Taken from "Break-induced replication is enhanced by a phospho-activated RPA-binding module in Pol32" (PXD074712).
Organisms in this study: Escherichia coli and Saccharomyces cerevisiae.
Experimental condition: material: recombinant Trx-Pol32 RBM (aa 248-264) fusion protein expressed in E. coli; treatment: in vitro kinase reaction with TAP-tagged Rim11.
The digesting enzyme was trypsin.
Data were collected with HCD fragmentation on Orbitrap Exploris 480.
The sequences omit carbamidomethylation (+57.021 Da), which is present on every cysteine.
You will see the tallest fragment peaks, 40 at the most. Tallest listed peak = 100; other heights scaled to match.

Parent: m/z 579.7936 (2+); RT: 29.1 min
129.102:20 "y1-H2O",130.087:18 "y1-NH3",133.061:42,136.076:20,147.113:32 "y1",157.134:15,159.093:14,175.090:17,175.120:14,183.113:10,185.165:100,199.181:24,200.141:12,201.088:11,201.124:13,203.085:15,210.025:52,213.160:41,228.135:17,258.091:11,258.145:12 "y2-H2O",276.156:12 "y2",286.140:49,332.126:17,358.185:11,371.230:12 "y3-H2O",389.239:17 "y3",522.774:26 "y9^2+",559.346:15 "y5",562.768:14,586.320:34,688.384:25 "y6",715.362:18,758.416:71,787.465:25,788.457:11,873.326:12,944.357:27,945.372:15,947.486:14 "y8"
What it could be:
#1 NPCVEAVLEK 99%
Mods: only the fixed ones; Calculated mass: 1157.5751 Da; Intensity explained: 22%; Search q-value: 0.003; Observed mass: 1157.573 Da; Order taken from the database: C3-V4, A6-V7